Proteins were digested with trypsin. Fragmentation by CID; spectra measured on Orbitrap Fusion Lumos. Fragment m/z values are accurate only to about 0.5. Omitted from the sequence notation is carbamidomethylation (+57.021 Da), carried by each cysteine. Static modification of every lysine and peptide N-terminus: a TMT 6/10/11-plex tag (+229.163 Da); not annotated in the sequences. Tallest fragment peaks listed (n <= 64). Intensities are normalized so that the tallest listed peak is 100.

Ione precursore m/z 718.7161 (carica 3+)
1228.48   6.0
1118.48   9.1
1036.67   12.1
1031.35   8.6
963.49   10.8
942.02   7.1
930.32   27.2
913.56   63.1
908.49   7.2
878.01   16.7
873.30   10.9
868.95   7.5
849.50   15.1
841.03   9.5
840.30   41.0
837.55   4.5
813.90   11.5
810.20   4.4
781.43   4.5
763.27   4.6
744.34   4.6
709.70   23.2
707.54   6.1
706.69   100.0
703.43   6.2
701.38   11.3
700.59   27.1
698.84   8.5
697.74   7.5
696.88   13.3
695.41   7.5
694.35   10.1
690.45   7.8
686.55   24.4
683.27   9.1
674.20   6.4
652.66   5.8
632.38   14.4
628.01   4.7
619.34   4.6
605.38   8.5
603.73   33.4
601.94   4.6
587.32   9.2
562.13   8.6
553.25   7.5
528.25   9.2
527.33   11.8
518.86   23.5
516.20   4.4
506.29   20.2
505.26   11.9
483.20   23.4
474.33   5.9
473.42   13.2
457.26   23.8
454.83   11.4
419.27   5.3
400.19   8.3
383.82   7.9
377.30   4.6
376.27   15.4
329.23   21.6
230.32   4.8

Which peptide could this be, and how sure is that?
ALLPAAAAGASTGEDTAGAGPR
Confidence in the match: 0.99

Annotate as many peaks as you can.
{"329.23": "y_3", "400.19": "y_4", "457.26": "y_5", "528.25": "y_6", "744.34": "y_8", "873.30": "y_9", "930.32": "y_10", "1031.35": "y_11", "516.20": "y_11^2+", "1118.48": "y_12", "527.33": "b_3", "837.55": "b_7", "908.49": "b_8", "454.83": "b_8^2+", "1036.67": "b_10", "518.86": "b_10^2+", "813.90": "b_16^2+", "849.50": "b_17^2+", "878.01": "b_18^2+", "913.56": "b_19^2+", "942.02": "b_20^2+", "553.25": "b_11-H2O^2+", "603.73": "b_12-H2O^2+", "632.38": "b_13-H2O^2+", "696.88": "b_14-H2O^2+", "840.30": "b_17-H2O^2+", "868.95": "b_18-H2O^2+"}

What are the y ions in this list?
y3, y4, y5, y6, y8, y9, y10, y11 and y12.

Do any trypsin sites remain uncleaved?
No, none.